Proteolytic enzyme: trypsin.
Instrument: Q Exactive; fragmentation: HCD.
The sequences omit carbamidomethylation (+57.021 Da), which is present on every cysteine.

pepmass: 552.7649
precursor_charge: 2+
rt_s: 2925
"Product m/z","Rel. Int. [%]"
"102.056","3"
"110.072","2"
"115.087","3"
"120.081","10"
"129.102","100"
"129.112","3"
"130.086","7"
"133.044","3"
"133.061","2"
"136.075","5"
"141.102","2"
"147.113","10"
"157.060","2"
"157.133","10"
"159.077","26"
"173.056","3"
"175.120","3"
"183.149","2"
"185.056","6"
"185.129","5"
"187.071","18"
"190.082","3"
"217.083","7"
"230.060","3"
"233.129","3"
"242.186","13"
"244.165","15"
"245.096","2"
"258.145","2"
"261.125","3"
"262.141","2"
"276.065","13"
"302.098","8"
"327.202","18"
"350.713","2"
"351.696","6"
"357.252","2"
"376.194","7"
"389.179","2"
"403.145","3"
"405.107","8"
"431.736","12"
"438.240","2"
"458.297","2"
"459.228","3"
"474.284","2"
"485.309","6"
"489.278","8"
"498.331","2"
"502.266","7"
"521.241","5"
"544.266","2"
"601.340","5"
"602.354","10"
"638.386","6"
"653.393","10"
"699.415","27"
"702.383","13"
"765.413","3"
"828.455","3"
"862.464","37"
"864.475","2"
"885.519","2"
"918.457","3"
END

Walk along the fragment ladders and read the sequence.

Precursor at m/z 552.7649 and 2+, hence neutral mass 1103.515 Da.

y ladder, starting at 19.018 for water plus a proton, read from the C-terminus:
y1 147.113: +128.095 = K
y2 244.165: +97.052 = P
y3 357.252: +113.087 = L/I
y4 458.297: +101.045 = T
y6 702.383: +244.086 = a gap consistent with D + E, or M(+15.99) + P
y8 918.457: +216.074 = a gap consistent with D + T, or E + S
The last y ion falls 186.07 short of MH+, which corresponds to a gap consistent with W, or A + D, or E + G

Take a proton (1.007) as the start and read the b series from the N-terminus:
b 187.071: +186.064 = a gap consistent with W, or A + D, or E + G
b 302.098: +115.027 = D
b 403.145: +101.047 = T

Together the steps give (186.064 Da)DT(244.086 Da)TLPK, with each open stretch written as its mass. L stands for leucine or isoleucine, which have the same mass.

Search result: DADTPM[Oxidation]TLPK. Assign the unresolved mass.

- DA: calculated 186.064, observed 186.064
- PM[Oxidation]: calculated 244.088, observed 244.086
Calculated mass 1103.517 Da; observed 1103.515 Da.

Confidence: confident
Fragment annotation: 129.10 = y1-H2O | 130.09 = y1-NH3 | 147.11 = y1 | 159.08 = a2 | 187.07 = b2 | 244.17 = y2 | 302.10 = b3 | 351.70 = y6++ | 357.25 = y3 | 403.15 = b4 | 458.30 = y4 | 459.23 = internal PM[Oxidation]TL | 638.39 = y6-CH4SO | 702.38 = y6 | 918.46 = y8